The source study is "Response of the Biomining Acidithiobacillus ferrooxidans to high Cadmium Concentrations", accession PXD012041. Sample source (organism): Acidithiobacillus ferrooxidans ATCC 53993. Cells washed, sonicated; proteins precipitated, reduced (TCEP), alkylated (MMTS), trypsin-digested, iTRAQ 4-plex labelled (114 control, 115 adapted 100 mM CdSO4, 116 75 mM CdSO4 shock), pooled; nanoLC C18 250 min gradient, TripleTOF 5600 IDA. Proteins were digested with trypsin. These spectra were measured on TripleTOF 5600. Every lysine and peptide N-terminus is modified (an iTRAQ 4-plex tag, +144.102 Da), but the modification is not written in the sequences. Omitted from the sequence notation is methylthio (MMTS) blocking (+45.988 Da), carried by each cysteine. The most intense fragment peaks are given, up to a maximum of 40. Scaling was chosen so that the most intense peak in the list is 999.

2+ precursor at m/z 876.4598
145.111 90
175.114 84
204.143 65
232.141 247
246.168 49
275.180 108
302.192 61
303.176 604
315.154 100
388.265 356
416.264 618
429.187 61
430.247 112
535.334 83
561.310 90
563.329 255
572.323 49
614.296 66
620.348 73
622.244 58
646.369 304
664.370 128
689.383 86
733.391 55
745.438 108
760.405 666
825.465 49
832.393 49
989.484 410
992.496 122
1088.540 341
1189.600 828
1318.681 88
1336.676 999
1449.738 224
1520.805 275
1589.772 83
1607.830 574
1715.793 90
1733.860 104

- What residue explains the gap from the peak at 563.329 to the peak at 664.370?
  They sit 101.041 apart, and that matches threonine (T) (residue mass 101.048).

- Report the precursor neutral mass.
  Take the m/z, subtract 1.00728, multiply what remains by 2, and you get 1750.905 Da.

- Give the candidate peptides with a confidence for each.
  SAIFTVNDAQMALAR, 99%

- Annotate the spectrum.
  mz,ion
1336.68,y12
1189.60,y11
760.41,y7
416.26,b3
303.18,b2
989.48,y9
388.27,a3
1088.54,y10
646.37,b5-H2O
1520.81,y14
563.33,b4
232.14,b1
1449.74,y13
664.37,b5
745.44,b6-H2O
275.18,a2
561.31,y5
1318.68,y12-H2O
689.38,y6
535.33,a4
204.14,a1

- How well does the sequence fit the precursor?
  The error is -6.1 ppm relative to the theoretical m/z of 876.4652.

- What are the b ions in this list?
  b1, b2, b3, b4 and b5.